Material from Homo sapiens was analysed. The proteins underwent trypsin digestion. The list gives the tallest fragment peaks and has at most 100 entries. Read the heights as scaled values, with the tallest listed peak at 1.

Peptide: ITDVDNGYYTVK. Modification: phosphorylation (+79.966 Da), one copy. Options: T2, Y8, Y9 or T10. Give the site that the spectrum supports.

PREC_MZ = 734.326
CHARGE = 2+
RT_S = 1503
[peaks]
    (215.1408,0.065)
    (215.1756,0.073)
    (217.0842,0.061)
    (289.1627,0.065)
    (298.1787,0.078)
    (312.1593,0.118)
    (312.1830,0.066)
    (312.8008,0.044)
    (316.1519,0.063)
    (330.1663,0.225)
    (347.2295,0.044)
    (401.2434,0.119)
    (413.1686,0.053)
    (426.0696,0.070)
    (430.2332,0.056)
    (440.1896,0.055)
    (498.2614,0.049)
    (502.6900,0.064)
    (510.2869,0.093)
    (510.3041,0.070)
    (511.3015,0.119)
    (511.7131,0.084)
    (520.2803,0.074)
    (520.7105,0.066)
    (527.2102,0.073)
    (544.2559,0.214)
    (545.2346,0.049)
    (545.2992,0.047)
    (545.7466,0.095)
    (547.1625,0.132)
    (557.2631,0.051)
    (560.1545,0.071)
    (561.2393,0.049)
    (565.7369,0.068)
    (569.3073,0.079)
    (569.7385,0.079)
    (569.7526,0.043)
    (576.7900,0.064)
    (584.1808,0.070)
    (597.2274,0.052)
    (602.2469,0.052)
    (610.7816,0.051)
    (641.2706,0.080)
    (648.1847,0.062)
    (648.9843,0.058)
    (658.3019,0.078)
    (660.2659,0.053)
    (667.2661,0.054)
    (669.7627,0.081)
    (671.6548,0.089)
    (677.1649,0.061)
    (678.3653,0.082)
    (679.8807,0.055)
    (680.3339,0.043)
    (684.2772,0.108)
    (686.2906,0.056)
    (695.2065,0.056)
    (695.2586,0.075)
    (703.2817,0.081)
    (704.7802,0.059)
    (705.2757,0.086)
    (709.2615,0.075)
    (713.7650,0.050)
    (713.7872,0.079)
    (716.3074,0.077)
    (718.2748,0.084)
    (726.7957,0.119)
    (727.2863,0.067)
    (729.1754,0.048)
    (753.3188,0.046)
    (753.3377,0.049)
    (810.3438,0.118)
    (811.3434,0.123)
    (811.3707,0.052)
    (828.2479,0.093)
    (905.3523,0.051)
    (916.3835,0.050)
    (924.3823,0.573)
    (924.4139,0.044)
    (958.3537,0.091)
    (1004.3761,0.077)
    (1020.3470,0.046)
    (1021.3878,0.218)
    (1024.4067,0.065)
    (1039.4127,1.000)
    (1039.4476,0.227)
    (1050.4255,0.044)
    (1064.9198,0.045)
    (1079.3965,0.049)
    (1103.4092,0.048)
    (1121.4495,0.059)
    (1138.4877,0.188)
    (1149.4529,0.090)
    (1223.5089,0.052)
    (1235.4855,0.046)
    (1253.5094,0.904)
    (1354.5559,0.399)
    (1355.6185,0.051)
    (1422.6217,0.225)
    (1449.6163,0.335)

The site is Y8, and the peptide is written ITDVDNGY[+79.9663]YTVK. Take y4 at 510.2869 and b8 at 958.3537: this evidence fits Y8 and not Y9. The signal assigned to y3 at 347.2295, y4 at 510.2869 and b8 at 958.3537 is compatible with Y8 and not with T10. y7 at 924.3823, y8 at 1039.4127 and y10 at 1253.5094 will fit Y8 but will not fit T2.

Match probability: 95%
Fragment ions: 215.1408 (b2); 312.1593 (b3-H2O); 316.1519 (internal TDV); 330.1663 (b3); 347.2295 (y3); 510.2869 (y4); 544.2559 (b5); 561.2393 (y9-NH3^2); 569.7385 (y9^2); 641.2706 (b6-NH3); 658.3019 (b6); 753.3188 (y5); 810.3438 (y6); 811.3434 (y6 isotope); 924.3823 (y7); 958.3537 (b8); 1021.3878 (y8-H2O); 1039.4127 (y8); 1103.4092 (b9-H2O); 1121.4495 (y9-NH3); 1138.4877 (y9); 1235.4855 (y10-H2O); 1253.5094 (y10); 1354.5559 (y11)